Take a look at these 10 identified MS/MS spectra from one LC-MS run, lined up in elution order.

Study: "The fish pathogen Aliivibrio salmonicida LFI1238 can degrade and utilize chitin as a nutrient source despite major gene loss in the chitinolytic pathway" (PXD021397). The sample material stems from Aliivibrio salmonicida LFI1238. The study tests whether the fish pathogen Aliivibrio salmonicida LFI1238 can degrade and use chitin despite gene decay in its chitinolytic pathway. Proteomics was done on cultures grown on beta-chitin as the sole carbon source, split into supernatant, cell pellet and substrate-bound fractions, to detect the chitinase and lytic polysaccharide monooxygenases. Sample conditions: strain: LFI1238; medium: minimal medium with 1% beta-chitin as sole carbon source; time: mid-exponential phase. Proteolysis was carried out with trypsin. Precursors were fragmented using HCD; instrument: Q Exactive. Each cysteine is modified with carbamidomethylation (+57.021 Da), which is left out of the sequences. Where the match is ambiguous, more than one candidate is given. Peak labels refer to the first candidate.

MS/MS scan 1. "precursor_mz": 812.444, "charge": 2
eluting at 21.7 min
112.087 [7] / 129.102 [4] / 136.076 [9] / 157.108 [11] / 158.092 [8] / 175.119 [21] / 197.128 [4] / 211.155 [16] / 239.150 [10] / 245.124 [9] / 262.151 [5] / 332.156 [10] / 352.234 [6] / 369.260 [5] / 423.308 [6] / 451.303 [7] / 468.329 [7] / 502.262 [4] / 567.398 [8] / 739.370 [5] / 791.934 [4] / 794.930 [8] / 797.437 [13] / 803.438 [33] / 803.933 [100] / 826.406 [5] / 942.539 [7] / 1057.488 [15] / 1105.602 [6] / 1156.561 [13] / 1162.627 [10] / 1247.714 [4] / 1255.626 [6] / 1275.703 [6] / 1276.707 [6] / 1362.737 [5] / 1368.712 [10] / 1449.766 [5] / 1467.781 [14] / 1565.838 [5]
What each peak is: 175.119 is y1, 262.151 is y2, 739.370 is y7, 826.406 is y8, 1057.488 is y11, 1156.561 is y12, 1255.626 is y13, 1368.712 is y14, 1467.781 is y15, 369.260 is b3, 468.329 is b4, 567.398 is b5, 942.539 is b10, 1105.602 is b11, 1162.627 is b12, 1275.703 is b13, 1362.737 is b14, 1449.766 is b15, 157.108 is y1-H2O, 158.092 is y1-NH3, 245.124 is y2-NH3, 332.156 is y3-NH3, 502.262 is y5-NH3, 239.150 is b2-NH3, 352.234 is b3-NH3, 451.303 is b4-NH3, 1247.714 is a13, 803.438 is precursor-H2O²⁺, 803.933 is precursor-NH3²⁺, 112.087 is imm(R-NH3), 136.076 is imm(Y), 1276.707 is b13 isotope
Peptide call: RVLVVGSSSGYGLSSR
Match confidence: 99%
Elemental formula: C69H118N22O23 | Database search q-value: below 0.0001 | Order not shown by the fragments: G6-S8

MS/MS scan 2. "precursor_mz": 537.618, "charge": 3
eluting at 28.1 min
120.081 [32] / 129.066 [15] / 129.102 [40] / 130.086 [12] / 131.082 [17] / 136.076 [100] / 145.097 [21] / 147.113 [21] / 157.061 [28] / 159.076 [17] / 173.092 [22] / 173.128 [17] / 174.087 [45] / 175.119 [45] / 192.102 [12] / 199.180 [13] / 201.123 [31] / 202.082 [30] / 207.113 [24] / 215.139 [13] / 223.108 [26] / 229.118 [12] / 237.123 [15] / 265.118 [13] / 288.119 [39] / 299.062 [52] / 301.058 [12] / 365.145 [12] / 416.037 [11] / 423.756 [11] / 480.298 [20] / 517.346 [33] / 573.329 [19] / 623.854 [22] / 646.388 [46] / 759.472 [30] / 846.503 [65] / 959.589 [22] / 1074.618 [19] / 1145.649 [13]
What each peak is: 175.119 is y1, 517.346 is y4, 646.388 is y5, 759.472 is y6, 846.503 is y7, 423.756 is y7²⁺, 959.589 is y8, 480.298 is y8²⁺, 1074.618 is y9, 1145.649 is y10, 573.329 is y10²⁺, 623.854 is y11²⁺, 202.082 is b2, 365.145 is b3, 174.087 is a2, 145.097 is int TA-CO, 173.092 is int TA, 173.128 is int LS-CO, 201.123 is int LS, 215.139 is int TL, 229.118 is int DL, 237.123 is int YT-CO, 265.118 is int YT, 288.119 is int TAD, 136.076 is imm(Y)
Peptide call: NSYTADLSLETLKR
Match confidence: 99%
Elemental formula: C69H115N19O25 | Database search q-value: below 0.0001 | Order not shown by the fragments: N1-S2, T11-K13

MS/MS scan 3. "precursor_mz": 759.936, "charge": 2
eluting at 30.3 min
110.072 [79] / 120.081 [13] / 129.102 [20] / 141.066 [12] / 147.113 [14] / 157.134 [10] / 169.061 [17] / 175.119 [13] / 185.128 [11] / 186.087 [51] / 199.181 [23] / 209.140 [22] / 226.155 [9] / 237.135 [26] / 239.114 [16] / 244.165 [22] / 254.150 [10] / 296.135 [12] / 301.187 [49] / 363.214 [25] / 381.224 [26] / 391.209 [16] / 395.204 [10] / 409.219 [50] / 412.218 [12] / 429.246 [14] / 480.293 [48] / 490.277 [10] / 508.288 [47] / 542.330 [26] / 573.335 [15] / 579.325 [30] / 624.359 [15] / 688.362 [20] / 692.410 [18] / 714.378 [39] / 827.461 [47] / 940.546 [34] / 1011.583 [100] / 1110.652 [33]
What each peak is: 147.113 is y1, 244.165 is y2, 301.187 is y3, 429.246 is y4, 542.330 is y5, 714.378 is y7, 827.461 is y8, 940.546 is y9, 1011.583 is y10, 1110.652 is y11, 624.359 is y12²⁺, 409.219 is b4, 508.288 is b5, 579.325 is b6, 692.410 is b7, 129.102 is y1-H2O, 226.155 is y2-H2O, 412.218 is y4-NH3, 254.150 is b3-H2O, 391.209 is b4-H2O, 490.277 is b5-H2O, 381.224 is a4, 480.293 is a5, 157.134 is int AI-CO, 185.128 is int AI, 186.087 is int QG, 209.140 is int HV-CO, 237.135 is int HV, 239.114 is int TH, 296.135 is int GTH, 395.204 is int GTHV, 110.072 is imm(H)
Peptide call: LGTHVAILGDLQGPK
Match confidence: 99%
Elemental formula: C68H115N19O20 | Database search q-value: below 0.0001 | Order not shown by the fragments: L1-T3, G9-D10

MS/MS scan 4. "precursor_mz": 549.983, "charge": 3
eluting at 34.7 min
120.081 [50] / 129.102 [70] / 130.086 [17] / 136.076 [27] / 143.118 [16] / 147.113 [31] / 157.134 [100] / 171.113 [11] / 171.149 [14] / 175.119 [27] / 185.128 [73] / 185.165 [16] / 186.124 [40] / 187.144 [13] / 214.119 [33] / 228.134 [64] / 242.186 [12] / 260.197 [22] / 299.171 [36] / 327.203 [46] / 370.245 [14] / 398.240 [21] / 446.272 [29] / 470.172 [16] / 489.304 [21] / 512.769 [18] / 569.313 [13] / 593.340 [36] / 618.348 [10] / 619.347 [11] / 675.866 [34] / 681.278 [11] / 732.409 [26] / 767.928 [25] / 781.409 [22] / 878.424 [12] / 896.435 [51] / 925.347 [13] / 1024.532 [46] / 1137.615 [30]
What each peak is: 147.113 is y1, 260.197 is y2, 489.304 is y4, 618.348 is y5, 781.409 is y6, 896.435 is y7, 1024.532 is y8, 512.769 is y8²⁺, 1137.615 is y9, 569.313 is y9²⁺, 675.866 is y11²⁺, 732.409 is y12²⁺, 767.928 is y13²⁺, 185.128 is b2, 129.102 is y1-H2O, 130.086 is y1-NH3, 242.186 is y2-H2O, 370.245 is y3-H2O, 878.424 is y7-H2O, 157.134 is a2, 186.124 is int NV-CO, 214.119 is int NV, 228.134 is int IN, 299.171 is int AIN, 327.203 is int INV, 398.240 is int AINV, 136.076 is imm(Y)
Peptide call: LAINVIKDYETQLK
Match confidence: 99%
Elemental formula: C75H126N18O23 | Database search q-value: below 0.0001 | Order not shown by the fragments: N4-V5, T11-Q12

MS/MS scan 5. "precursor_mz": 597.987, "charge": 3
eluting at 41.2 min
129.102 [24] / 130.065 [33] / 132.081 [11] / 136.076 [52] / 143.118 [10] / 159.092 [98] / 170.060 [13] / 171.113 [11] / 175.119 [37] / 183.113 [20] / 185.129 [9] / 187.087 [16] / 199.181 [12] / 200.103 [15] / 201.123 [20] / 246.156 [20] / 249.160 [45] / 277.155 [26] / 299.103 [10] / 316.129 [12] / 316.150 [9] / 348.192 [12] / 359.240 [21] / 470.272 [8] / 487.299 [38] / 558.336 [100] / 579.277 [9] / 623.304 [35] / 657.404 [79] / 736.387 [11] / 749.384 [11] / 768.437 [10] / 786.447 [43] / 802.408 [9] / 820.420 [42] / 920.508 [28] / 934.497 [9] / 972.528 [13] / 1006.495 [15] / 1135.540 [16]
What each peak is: 175.119 is y1, 246.156 is y2, 359.240 is y3, 487.299 is y4, 558.336 is y5, 657.404 is y6, 786.447 is y7, 972.528 is y8, 579.277 is b5, 749.384 is b7, 820.420 is b8, 1006.495 is b9, 1135.540 is b10, 470.272 is y4-NH3, 768.437 is y7-H2O, 802.408 is b8-H2O, 143.118 is int LG-CO, 171.113 is int LG, 185.129 is int LA, 200.103 is int AQ, 316.129 is int WE, 316.150 is int SDL, 159.092 is imm(W)
Peptide call: KTFSDLGAWEVAQLAR
Match confidence: 99%
Elemental formula: C81H126N22O24 | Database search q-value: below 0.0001 | Order not shown by the fragments: K1-D5, L6-G7

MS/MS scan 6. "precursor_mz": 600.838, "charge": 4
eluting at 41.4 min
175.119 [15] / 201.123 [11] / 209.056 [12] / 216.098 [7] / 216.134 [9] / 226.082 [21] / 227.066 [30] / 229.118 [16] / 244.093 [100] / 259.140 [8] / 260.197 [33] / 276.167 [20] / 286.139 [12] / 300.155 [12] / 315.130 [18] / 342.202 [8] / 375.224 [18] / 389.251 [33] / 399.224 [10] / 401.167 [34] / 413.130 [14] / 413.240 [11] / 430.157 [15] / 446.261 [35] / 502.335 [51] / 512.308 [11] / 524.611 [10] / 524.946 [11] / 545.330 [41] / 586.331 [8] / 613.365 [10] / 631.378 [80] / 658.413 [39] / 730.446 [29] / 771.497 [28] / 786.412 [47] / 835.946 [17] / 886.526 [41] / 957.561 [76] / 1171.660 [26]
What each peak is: 175.119 is y1, 276.167 is y2, 389.251 is y3, 502.335 is y4, 631.378 is y5, 730.446 is y6, 216.134 is b2, 1171.660 is b11, 586.331 is b11²⁺, 786.412 is b15²⁺, 524.611 is b15³⁺, 835.946 is b16²⁺, 259.140 is y2-NH3, 613.365 is y5-H2O, 286.139 is int LDG, 342.202 is int VEI, 399.224 is int LDGL, 401.167 is int PSTD, 524.946 is b15³⁺ isotope
Peptide call: SKLDGLLGHHIPSTDVVEILTR
Match confidence: 90%
Elemental formula: C106H178N30O33 | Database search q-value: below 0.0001 | Order not shown by the fragments: S1-K2, L3-I11, P12-D15

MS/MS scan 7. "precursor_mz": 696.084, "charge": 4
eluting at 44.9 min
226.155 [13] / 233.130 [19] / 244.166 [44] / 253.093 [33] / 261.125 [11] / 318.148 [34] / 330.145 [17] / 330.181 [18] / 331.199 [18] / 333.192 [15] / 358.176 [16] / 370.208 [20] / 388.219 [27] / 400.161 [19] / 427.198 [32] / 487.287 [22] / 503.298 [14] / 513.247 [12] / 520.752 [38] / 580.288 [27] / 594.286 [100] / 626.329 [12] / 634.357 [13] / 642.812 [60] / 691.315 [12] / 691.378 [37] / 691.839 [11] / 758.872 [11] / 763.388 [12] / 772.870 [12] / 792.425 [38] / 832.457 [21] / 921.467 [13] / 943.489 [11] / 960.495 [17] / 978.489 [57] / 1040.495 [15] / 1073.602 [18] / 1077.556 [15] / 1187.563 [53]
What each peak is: 244.166 is y2, 331.199 is y3, 388.219 is y4, 487.287 is y5, 634.357 is y6, 691.378 is y7, 792.425 is y8, 921.467 is y9, 978.489 is y10, 1077.556 is y11, 253.093 is b2, 400.161 is b3, 513.247 is b4, 626.329 is b5, 763.388 is b6, 1040.495 is b8, 520.752 is b8²⁺, 1187.563 is b9, 594.286 is b9²⁺, 642.812 is b10²⁺, 772.870 is b12²⁺, 226.155 is y2-H2O, 370.208 is y4-H2O, 233.130 is int PY-CO, 261.125 is int PY, 358.176 is int PPY
Peptide call: DHFLLHYNFPPYCVGETGFVGSPK
Match confidence: 99%
Elemental formula: C131H181N31O35S | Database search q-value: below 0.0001 | Order not shown by the fragments: D1-H2, Y7-N8, P11-Y12, P23-K24

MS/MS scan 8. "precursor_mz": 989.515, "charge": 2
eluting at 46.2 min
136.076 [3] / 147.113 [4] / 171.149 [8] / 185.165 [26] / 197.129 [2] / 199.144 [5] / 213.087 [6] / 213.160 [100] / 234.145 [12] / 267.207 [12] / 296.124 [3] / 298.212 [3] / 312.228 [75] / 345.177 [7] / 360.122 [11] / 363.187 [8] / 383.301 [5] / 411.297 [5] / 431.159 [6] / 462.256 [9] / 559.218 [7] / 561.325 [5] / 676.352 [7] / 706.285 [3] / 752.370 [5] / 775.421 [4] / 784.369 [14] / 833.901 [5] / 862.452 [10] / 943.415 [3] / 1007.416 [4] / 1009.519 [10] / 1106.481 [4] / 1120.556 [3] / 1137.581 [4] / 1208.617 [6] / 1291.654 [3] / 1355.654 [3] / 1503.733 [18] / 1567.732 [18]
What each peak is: 147.113 is y1, 234.145 is y2, 363.187 is y3, 462.256 is y4, 561.325 is y5, 676.352 is y6, 775.421 is y7, 862.452 is y8, 1009.519 is y9, 1137.581 is y10, 1208.617 is y11, 1355.654 is y12, 1567.732 is y14, 784.369 is y14²⁺, 833.901 is y15²⁺, 213.160 is b2, 312.228 is b3, 411.297 is b4, 345.177 is y3-H2O, 1120.556 is y10-NH3, 1291.654 is y12-CH4SO, 1503.733 is y14-CH4SO, 752.370 is y14-CH4SO²⁺, 185.165 is a2, 383.301 is a4, 171.149 is int VV-CO, 197.129 is int VP, 199.144 is int VV, 213.087 is int PD, 360.122 is int PDM[+15.9949], 431.159 is int PDM[+15.9949]A, 559.218 is int PDM[+15.9949]AQ, 706.285 is int PDM[+15.9949]AQF
Peptide call: VLVVPDM[+15.9949]AQFSVDVVESK
Match confidence: 99%
Elemental formula: C88H144N20O29S | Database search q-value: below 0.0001 | Order not shown by the fragments: V1-L2, P5-D6

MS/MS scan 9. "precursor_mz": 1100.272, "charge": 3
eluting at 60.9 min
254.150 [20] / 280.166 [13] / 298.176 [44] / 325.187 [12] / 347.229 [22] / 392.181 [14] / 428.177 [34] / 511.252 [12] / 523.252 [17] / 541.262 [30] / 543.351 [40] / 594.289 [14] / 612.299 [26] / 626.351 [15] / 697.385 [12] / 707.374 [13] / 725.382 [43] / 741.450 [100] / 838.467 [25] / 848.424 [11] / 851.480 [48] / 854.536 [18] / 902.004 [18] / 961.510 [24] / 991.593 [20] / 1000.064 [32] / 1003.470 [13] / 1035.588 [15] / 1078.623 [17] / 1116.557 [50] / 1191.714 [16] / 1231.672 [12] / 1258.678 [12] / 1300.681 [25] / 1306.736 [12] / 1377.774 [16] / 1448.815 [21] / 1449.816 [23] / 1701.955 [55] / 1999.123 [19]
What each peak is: 347.229 is y3, 543.351 is y5, 741.450 is y7, 854.536 is y8, 991.593 is y9, 1078.623 is y10, 1191.714 is y11, 1306.736 is y12, 1377.774 is y13, 1448.815 is y14, 1701.955 is y17, 851.480 is y17²⁺, 902.004 is y18²⁺, 1999.123 is y20, 1000.064 is y20²⁺, 1035.588 is y21²⁺, 541.262 is b6, 725.382 is b8, 838.467 is b9, 1116.557 is b11, 1300.681 is b13, 523.252 is b6-H2O, 707.374 is b8-H2O, 697.385 is a8, 254.150 is int PGV, 280.166 is int PVT-H2O, 298.176 is int PVT, 325.187 is int PGVA, 392.181 is int LYD, 428.177 is int PAGSD, 511.252 is int PGVAAD, 1449.816 is y14 isotope
Peptide call: LPAGSDLALYDIAPVTPGVAADLSHIPTPVSIK
Match confidence: 95%
Elemental formula: C151H244N36O46 | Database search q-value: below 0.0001 | Order not shown by the fragments: L1-D6, L7-A8, Y10-D11, P14-V15, P17-V19, P27-T28, P29-V30, S31-K33

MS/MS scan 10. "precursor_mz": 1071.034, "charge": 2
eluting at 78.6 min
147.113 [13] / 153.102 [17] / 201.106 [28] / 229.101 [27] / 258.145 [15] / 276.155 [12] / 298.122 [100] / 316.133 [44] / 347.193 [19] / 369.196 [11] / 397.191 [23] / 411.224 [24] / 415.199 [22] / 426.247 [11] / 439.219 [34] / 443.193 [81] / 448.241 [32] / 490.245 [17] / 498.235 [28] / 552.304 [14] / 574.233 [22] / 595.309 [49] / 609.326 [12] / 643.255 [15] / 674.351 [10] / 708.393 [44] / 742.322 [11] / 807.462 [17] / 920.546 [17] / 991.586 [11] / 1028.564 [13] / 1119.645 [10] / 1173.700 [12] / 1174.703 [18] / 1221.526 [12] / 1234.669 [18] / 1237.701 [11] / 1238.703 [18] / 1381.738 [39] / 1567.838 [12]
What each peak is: 147.113 is y1, 276.155 is y2, 347.193 is y3, 448.241 is y4, 595.309 is y5, 708.393 is y6, 807.462 is y7, 920.546 is y8, 991.586 is y9, 1119.645 is y10, 1234.669 is y11, 1381.738 is y12, 1567.838 is y14, 443.193 is b4, 574.233 is b5, 1221.526 is b11, 258.145 is y2-H2O, 609.326 is y11-NH3²⁺, 643.255 is b6-H2O, 742.322 is b7-H2O, 415.199 is a4, 201.106 is int PM-CO, 229.101 is int PM, 298.122 is int PMS-H2O, 316.133 is int PMS
Peptide call: [-17.0265]-QYAPMSVFDQALVIFTAEK
Match confidence: 98%
Elemental formula: C100H149N21O29S | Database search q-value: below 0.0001 | Order not shown by the fragments: Q1-P4, S6-V7